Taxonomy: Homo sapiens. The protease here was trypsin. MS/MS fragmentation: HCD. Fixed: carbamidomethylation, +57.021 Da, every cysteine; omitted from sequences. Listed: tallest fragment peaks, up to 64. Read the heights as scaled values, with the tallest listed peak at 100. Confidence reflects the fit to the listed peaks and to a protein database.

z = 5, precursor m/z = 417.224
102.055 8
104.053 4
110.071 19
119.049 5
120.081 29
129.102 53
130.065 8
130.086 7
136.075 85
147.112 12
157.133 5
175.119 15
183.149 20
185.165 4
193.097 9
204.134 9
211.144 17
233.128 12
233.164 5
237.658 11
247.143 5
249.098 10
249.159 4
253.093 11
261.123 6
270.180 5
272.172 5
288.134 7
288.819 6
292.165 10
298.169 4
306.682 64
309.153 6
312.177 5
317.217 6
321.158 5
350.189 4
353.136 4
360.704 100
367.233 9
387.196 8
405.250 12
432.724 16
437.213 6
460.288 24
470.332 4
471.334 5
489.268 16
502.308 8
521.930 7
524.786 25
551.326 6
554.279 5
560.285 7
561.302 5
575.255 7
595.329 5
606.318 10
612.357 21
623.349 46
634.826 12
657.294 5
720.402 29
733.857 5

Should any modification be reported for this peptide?
The answer is no.

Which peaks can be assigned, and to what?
{"175.119": "y1", "272.172": "y2", "612.357": "y5", "306.682": "y5^2+", "432.724": "y7^2+", "288.819": "y7^3+", "489.268": "y8^2+", "524.786": "y9^2+", "350.189": "y9^3+", "606.318": "y10^2+", "634.826": "y11^2+", "292.165": "b2", "405.250": "b3", "502.308": "b4", "595.329": "y5-NH3", "298.169": "y5-NH3^2+", "733.857": "y13-NH3^2+", "309.153": "int(PPN)", "437.213": "int(ALHD)", "110.071": "imm H", "136.075": "imm Y"}

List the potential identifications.
YKLPPNTGYALHDPSRPR
Match confidence: 0.99